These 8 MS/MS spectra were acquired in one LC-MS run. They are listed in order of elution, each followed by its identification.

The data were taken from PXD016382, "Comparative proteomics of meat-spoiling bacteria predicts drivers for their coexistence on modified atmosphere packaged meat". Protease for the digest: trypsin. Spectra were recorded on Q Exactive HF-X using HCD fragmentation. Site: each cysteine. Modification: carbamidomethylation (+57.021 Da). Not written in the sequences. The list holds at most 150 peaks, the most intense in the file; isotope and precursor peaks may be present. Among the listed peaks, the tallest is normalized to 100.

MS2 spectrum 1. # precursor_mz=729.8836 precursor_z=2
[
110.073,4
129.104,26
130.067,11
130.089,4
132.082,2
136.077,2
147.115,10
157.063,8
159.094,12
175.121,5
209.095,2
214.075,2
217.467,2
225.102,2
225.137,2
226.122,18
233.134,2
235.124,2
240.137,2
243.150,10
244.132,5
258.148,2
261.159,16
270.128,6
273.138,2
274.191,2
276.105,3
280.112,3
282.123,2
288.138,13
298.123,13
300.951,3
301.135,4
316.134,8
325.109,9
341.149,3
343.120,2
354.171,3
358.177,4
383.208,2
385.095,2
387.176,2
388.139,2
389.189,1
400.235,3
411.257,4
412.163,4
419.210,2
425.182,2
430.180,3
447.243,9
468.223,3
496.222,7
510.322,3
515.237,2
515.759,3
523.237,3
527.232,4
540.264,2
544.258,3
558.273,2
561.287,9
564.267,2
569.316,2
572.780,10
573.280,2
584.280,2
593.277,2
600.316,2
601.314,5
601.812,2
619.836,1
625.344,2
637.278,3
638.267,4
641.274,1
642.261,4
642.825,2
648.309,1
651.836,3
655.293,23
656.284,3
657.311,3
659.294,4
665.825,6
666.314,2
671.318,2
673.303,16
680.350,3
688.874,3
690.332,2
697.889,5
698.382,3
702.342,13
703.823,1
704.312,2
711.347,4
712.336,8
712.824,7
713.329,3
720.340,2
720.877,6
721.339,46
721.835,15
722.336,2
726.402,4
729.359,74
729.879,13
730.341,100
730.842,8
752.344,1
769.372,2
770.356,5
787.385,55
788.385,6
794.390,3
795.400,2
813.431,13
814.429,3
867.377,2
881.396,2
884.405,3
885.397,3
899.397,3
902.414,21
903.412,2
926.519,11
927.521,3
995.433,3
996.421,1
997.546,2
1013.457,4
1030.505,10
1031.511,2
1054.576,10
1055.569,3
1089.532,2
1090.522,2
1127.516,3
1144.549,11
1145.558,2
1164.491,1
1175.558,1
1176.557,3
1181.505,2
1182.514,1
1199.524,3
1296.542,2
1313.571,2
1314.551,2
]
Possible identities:
1) VGTM[Oxidation]GALSTDVHVR	0.99
Matched peaks:
175.12: y1
274.19: y2
411.26: y3
510.32: y4
625.34: y5
726.40: y6
813.43: y7
926.52: y8
997.55: y9
1054.58: y10
601.31: y11(2+)
651.84: y12(2+)
680.35: y13(2+)
258.15: b3
642.83: b13(2+)
569.32: y11-CH4SO(2+)
619.84: y12-CH4SO(2+)
240.14: b3-H2O
387.18: b4-H2O
515.24: b6-H2O
1030.51: b11-H2O
584.28: b12-H2O(2+)
129.10: a2
720.88: precursor-H2O(2+)
729.88: precursor(2+)
110.07: immonium H
601.81: y11(2+) 13C
814.43: y7 13C
927.52: y8 13C
1031.51: b11-H2O 13C
Likely co-fragmented peptide: EWNKDPENWNK [z=2] - y1 147.12, y2 261.16, b2 316.13, b3 430.18, y3 447.24, b4 558.27, y4 561.29, b5 673.30, y5 690.33, b6 770.36, y6 787.39, b7 899.40, y7 902.41, y9 1144.55, b9 1199.52, b10 1313.57

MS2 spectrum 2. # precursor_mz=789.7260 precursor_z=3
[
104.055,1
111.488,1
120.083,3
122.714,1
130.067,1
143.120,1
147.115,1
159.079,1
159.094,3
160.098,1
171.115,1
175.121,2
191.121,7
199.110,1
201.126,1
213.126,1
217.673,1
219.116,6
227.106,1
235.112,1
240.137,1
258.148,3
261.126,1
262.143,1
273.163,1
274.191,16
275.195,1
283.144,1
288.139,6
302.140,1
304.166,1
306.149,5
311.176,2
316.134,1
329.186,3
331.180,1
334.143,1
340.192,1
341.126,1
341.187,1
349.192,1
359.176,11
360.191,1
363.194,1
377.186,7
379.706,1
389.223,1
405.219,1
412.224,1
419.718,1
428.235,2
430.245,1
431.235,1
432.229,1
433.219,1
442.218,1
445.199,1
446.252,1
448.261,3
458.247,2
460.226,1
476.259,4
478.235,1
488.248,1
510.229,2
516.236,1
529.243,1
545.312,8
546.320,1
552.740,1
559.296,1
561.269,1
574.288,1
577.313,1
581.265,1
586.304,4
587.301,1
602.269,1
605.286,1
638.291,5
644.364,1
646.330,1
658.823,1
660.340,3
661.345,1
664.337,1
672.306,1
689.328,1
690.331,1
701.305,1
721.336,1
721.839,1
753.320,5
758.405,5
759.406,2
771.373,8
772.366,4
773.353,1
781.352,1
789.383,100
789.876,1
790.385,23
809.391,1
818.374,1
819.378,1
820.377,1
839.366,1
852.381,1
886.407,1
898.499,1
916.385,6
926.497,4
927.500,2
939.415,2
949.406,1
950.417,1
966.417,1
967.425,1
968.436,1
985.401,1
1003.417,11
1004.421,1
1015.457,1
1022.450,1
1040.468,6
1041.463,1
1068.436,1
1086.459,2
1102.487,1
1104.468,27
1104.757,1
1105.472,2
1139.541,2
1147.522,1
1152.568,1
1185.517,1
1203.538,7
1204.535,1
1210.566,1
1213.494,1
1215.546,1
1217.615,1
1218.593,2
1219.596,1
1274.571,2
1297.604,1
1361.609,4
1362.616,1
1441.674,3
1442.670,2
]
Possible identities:
1) RFATPANPAPEISENGEPGQER	0.99
Matched peaks:
175.12: y1
304.17: y2
432.23: y3
586.30: y5
772.37: y7
886.41: y8
1015.46: y9
1102.49: y10
1441.67: y13
721.34: y13(2+)
476.26: b4
644.36: b6
758.41: b7
379.71: b7(2+)
428.24: b8(2+)
926.50: b9
419.72: b8-NH3(2+)
898.50: a9
120.08: immonium F
721.84: y13(2+) 13C
759.41: b7 13C
927.50: b9 13C
1442.67: y13 13C
Likely co-fragmented peptide: AFSAVTSYDGAM[Oxidation]TDK [z=2] - y1 147.12, b2 219.12, y2 262.14, b3 306.15, y3 363.19, b4 377.19, y4 510.23, y5 581.27, y6 638.29, b7 664.34, y7 753.32, y8 916.39, y9 1003.42, y10 1104.47, y11 1203.54, y12 1274.57, y13 1361.61

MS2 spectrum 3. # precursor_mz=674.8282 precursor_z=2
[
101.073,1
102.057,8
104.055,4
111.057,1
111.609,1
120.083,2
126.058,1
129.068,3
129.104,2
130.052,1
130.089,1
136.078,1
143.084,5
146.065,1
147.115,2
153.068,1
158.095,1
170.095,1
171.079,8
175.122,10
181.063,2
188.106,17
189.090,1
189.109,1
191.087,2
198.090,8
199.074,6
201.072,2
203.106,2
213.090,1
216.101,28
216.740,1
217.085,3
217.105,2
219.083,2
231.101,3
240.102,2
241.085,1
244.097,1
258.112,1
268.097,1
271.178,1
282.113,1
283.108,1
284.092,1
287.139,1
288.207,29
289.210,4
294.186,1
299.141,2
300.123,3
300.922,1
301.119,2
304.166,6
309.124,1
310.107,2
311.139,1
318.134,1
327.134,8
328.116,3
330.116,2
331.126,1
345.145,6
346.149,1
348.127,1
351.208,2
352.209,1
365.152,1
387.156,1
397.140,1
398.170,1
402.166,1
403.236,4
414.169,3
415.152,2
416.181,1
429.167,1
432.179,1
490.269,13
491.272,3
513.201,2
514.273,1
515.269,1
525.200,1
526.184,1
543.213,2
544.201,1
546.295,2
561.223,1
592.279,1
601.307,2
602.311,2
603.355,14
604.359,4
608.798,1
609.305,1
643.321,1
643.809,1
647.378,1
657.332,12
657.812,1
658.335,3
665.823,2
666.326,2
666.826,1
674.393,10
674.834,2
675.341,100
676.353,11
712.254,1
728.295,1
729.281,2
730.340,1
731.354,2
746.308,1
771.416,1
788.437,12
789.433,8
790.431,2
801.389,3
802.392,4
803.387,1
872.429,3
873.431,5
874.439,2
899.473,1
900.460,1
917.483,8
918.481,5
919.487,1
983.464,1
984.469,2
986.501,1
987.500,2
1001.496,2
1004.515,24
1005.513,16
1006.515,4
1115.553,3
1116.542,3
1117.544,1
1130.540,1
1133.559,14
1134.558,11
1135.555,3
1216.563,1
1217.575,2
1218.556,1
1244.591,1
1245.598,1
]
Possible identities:
1) NTESENALSDLR	0.99
Matched peaks:
175.12: y1
288.21: y2
403.24: y3
490.27: y4
603.36: y5
788.44: y7
917.48: y8
1004.52: y9
1133.56: y10
216.10: b2
345.15: b3
432.18: b4
561.22: b5
746.31: b7
158.10: y1-NH3
271.18: y2-NH3
771.42: y7-NH3
899.47: y8-H2O
900.46: y8-NH3
986.50: y9-H2O
1115.55: y10-H2O
1116.54: y10-NH3
1217.58: y11-NH3
608.80: y11-H2O(2+)
198.09: b2-H2O
199.07: b2-NH3
327.13: b3-H2O
328.12: b3-NH3
414.17: b4-H2O
415.15: b4-NH3
543.21: b5-H2O
544.20: b5-NH3
728.30: b7-H2O
729.28: b7-NH3
188.11: a2
665.82: precursor-H2O(2+)
674.83: precursor(2+)
189.09: int. ES-CO
203.11: int. TE-CO
213.09: int. TE-H2O
217.09: int. ES
231.10: int. TE
244.10: int. EN
300.12: int. TES-H2O
318.13: int. TES
402.17: int. SENA
102.06: immonium E
189.11: a2 13C
217.11: b2 13C
289.21: y2 13C
346.15: b3 13C
491.27: y4 13C
604.36: y5 13C
609.31: y11-H2O(2+) 13C
666.33: precursor-H2O(2+) 13C
666.83: precursor-H2O(2+) 13C2
918.48: y8 13C
919.49: y8 13C2
1005.51: y9 13C
1006.52: y9 13C2
1117.54: y10-NH3 13C
1134.56: y10 13C
1135.56: y10 13C2
Likely co-fragmented peptide: MSEQAAESYGFK [z=2] - y1 147.12, b2 219.08, y2 294.19, b3 348.13, y3 351.21, y4 514.27, y5 601.31, y7 801.39, y8 872.43, y11 1216.56

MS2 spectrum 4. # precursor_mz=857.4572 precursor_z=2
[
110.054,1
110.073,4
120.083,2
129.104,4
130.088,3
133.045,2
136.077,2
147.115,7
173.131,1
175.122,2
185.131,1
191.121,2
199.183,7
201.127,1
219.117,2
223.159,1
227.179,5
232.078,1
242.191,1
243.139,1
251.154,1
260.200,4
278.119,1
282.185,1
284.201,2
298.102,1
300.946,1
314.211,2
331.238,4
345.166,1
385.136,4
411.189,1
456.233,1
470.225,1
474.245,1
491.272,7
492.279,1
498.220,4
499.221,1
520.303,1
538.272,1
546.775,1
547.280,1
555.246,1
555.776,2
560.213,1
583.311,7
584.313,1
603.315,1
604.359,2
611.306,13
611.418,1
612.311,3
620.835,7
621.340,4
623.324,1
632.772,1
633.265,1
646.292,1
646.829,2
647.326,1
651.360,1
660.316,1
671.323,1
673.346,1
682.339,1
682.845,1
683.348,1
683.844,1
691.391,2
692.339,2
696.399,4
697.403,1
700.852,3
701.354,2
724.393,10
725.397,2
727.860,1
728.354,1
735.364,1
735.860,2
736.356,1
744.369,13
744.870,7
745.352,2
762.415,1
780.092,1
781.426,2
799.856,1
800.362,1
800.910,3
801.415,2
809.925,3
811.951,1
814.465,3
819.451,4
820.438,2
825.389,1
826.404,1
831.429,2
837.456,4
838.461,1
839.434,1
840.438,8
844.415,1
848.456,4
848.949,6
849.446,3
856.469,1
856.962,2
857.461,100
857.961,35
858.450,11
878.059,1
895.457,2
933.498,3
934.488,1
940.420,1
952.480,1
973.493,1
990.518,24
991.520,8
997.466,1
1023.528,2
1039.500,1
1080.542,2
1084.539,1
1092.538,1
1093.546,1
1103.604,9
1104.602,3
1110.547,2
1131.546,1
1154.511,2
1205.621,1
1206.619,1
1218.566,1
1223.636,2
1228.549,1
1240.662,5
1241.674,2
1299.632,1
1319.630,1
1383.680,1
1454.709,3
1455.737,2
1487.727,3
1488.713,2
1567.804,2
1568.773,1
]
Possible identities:
1) IISCHIGNGASICAIK	0.99
Matched peaks:
147.12: y1
260.20: y2
331.24: y3
491.27: y4
604.36: y5
691.39: y6
819.45: y8
933.50: y9
990.52: y10
1103.60: y11
1240.66: y12
620.84: y12(2+)
700.85: y13(2+)
1487.73: y14
744.37: y14(2+)
800.91: y15(2+)
227.18: b2
314.21: b3
474.25: b4
611.31: b5
724.39: b6
895.46: b8
952.48: b9
1023.53: b10
1110.55: b11
555.78: b11(2+)
1223.64: b12
1383.68: b13
692.34: b13(2+)
1454.71: b14
727.86: b14(2+)
1567.80: b15
129.10: y1-H2O
130.09: y1-NH3
242.19: y2-H2O
973.49: y10-NH3
735.36: y14-H2O(2+)
735.86: y14-NH3(2+)
456.23: b4-H2O
1092.54: b11-H2O
546.78: b11-H2O(2+)
1205.62: b12-H2O
603.32: b12-H2O(2+)
199.18: a2
583.31: a5
696.40: a6
848.46: precursor-H2O(2+)
848.95: precursor-NH3(2+)
173.13: int. IS-CO
185.13: int. AI
201.13: int. IS
223.16: int. HI-CO
232.08: int. CA
251.15: int. HI
298.10: int. CH
345.17: int. ICA
385.14: int. SCH
411.19: int. CHI
498.22: int. ISCH
110.07: immonium H
133.05: immonium C(cam)
492.28: y4 13C
499.22: int. ISCH 13C
547.28: b11-H2O(2+) 13C
584.31: a5 13C
612.31: b5 13C
621.34: y12(2+) 13C
697.40: a6 13C
701.35: y13(2+) 13C
725.40: b6 13C
736.36: y14-NH3(2+) 13C
744.87: y14(2+) 13C
801.42: y15(2+) 13C
849.45: precursor-NH3(2+) 13C
991.52: y10 13C
1093.55: b11-H2O 13C
1104.60: y11 13C
1206.62: b12-H2O 13C
1241.67: y12 13C

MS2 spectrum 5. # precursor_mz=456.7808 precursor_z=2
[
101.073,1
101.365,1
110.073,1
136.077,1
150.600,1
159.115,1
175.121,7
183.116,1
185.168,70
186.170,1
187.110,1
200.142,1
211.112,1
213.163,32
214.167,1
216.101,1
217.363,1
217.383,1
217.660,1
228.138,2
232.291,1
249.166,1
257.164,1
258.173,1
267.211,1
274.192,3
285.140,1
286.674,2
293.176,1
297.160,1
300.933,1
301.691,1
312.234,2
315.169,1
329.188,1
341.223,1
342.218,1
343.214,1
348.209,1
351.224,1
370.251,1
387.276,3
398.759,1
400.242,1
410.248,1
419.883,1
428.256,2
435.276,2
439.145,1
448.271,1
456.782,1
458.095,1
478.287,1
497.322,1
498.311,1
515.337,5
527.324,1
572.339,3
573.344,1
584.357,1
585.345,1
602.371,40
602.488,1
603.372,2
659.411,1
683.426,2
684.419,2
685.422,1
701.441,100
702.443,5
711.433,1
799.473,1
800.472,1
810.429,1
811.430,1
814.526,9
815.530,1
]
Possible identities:
1) INIHFIR	0.90
Matched peaks:
175.12: y1
435.28: y3
572.34: y4
286.67: y4(2+)
343.21: y5(2+)
799.47: y6
400.24: y6(2+)
228.14: b2
341.22: b3
478.29: b4
211.11: b2-NH3
200.14: a2
448.27: precursor-NH3(2+)
456.78: precursor(2+)
110.07: immonium H
573.34: y4 13C
800.47: y6 13C
Likely co-fragmented peptide: VIVSQLVR [z=2] - b2 213.16, y2 274.19, b3 312.23, y3 387.28, y4 515.34, b5 527.32, y5 602.37, y6 701.44, y7 814.53

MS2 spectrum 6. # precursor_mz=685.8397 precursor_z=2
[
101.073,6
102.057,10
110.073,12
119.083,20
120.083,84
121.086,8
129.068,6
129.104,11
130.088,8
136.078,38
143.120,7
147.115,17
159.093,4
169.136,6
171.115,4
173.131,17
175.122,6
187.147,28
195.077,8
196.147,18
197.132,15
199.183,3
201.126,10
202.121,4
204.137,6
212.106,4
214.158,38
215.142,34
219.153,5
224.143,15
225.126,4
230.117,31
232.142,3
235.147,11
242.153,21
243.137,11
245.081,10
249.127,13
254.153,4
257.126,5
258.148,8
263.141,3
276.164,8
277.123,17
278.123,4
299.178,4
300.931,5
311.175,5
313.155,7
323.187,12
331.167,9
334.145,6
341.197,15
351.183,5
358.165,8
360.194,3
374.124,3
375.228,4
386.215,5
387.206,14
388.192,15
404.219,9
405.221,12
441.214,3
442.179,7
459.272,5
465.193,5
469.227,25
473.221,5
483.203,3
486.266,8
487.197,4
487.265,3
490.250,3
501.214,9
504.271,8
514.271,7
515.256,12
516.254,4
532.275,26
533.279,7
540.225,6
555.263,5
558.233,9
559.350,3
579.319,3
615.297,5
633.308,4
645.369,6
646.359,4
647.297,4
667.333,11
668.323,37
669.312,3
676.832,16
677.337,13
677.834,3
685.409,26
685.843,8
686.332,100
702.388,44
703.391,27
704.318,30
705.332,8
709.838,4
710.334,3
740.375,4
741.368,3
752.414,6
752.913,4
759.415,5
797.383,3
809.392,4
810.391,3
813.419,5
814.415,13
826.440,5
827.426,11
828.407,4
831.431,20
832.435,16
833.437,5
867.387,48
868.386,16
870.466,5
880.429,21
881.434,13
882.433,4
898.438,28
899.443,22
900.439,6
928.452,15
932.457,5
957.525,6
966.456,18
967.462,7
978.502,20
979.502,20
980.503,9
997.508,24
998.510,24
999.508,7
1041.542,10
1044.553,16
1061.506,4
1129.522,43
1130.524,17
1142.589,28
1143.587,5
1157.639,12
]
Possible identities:
1) QIYVYGDNWGR	0.99
Matched peaks:
175.12: y1
232.14: y2
532.28: y4
647.30: y5
704.32: y6
867.39: y7
966.46: y8
1129.52: y9
242.15: b2
405.22: b3
224.14: b2-H2O
225.13: b2-NH3
387.21: b3-H2O
388.19: b3-NH3
101.07: a1
214.16: a2
676.83: precursor-H2O(2+)
685.84: precursor(2+)
136.08: immonium Y
159.09: immonium W
533.28: y4 13C
677.34: precursor-H2O(2+) 13C
677.83: precursor-H2O(2+) 13C2
868.39: y7 13C
967.46: y8 13C
1130.52: y9 13C
Likely co-fragmented peptide: TQTLNFYEVEK [z=2] - y1 147.12, b2 230.12, b3 331.17, y3 375.23, y4 504.27, y6 814.42, y7 928.45, y8 1041.54, y9 1142.59

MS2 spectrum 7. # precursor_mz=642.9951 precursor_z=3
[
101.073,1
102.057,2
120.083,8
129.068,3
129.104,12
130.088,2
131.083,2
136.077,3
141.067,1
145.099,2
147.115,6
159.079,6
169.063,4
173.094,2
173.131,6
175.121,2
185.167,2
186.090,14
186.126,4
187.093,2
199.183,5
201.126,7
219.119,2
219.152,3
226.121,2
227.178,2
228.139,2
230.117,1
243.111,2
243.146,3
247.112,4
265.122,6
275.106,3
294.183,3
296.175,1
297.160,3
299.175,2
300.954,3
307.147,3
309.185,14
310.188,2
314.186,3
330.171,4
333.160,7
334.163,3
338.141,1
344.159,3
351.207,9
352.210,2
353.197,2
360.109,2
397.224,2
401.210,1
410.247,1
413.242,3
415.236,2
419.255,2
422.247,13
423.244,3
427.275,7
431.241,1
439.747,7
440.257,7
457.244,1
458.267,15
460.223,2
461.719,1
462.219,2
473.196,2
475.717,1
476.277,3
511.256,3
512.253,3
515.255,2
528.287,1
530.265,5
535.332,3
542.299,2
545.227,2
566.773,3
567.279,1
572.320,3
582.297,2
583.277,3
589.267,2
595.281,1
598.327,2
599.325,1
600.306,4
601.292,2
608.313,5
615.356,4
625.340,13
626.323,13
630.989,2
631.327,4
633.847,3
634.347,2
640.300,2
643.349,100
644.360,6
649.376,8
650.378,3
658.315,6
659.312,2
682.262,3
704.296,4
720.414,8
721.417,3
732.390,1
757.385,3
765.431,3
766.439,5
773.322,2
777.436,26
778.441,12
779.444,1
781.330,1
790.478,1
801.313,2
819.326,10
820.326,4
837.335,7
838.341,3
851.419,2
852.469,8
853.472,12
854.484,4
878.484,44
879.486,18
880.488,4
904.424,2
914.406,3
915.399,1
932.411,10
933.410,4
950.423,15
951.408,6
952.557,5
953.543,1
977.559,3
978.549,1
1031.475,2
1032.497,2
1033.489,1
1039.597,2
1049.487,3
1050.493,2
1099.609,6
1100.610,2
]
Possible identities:
1) EYGKEDDLVTGANIAGFK	0.99
Matched peaks:
147.12: y1
294.18: y2
351.21: y3
422.25: y4
535.33: y5
649.38: y6
720.41: y7
777.44: y8
878.48: y9
439.75: y9(2+)
977.56: y10
837.34: b7
950.42: b8
475.72: b8(2+)
1049.49: b9
129.10: y1-H2O
130.09: y1-NH3
275.11: b2-H2O
460.22: b4-H2O
589.27: b5-H2O
704.30: b6-H2O
819.33: b7-H2O
932.41: b8-H2O
1031.48: b9-H2O
566.77: b10-H2O(2+)
595.28: b11-H2O(2+)
102.06: a1
265.12: a2
101.07: int. GA-CO
129.07: int. GA
131.08: int. TG-CO
141.07: int. TG-H2O
159.08: int. TG
173.13: int. VT-CO
186.09: int. AN
186.13: int. GK
201.13: int. VT
228.14: int. NI
230.12: int. TGA
243.11: int. GAN
299.18: int. ANI
344.16: int. TGAN
360.11: int. EDD
473.20: int. EDDL
120.08: immonium F
136.08: immonium Y
187.09: int. AN 13C
352.21: y3 13C
567.28: b10-H2O(2+) 13C
650.38: y6 13C
721.42: y7 13C
778.44: y8 13C
779.44: y8 13C2
820.33: b7-H2O 13C
838.34: b7 13C
879.49: y9 13C
880.49: y9 13C2
933.41: b8-H2O 13C
1050.49: b9 13C

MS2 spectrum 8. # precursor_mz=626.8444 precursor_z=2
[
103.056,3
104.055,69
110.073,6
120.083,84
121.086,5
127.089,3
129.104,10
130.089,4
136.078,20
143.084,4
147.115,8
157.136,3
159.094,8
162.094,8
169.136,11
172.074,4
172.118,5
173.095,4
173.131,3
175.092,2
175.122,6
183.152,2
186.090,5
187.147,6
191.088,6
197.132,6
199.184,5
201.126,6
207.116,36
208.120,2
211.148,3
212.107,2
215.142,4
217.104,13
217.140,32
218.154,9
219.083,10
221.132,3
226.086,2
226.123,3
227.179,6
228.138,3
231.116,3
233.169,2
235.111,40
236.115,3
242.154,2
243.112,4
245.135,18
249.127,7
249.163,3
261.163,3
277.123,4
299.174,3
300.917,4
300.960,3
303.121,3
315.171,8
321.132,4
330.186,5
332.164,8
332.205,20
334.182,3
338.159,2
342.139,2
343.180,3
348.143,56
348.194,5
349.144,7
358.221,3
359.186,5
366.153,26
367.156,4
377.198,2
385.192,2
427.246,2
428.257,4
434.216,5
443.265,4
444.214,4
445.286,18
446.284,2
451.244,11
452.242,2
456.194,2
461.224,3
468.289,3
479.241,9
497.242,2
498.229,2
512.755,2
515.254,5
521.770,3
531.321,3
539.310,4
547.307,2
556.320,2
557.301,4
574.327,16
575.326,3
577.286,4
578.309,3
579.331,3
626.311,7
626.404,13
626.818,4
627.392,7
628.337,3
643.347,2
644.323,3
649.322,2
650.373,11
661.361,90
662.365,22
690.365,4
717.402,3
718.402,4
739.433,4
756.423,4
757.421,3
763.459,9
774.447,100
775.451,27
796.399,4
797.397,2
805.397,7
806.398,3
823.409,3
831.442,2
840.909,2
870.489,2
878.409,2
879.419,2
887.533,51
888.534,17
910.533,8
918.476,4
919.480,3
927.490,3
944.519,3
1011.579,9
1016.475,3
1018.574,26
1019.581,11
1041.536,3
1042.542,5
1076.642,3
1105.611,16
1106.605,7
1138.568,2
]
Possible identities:
1) FSMLLSELNAK	0.99
Matched peaks:
147.12: y1
218.15: y2
445.29: y4
574.33: y5
661.36: y6
774.45: y7
887.53: y8
1018.57: y9
1105.61: y10
235.11: b2
366.15: b3
479.24: b4
129.10: y1-H2O
130.09: y1-NH3
201.13: y2-NH3
315.17: y3-NH3
428.26: y4-NH3
556.32: y5-H2O
557.30: y5-NH3
643.35: y6-H2O
217.10: b2-H2O
348.14: b3-H2O
461.22: b4-H2O
207.12: a2
338.16: a3
451.24: a4
186.09: int. NA
191.09: int. SM-CO
199.18: int. LL-CO
217.14: int. ML-CO
219.08: int. SM
227.18: int. LL
228.14: int. LN
245.14: int. ML
299.17: int. LNA
358.22: int. MLL
444.21: int. SELN
104.06: immonium M
120.08: immonium F
121.09: immonium F 13C
208.12: a2 13C
236.12: b2 13C
349.14: b3-H2O 13C
367.16: b3 13C
575.33: y5 13C
662.37: y6 13C
775.45: y7 13C
888.53: y8 13C
1019.58: y9 13C
1106.61: y10 13C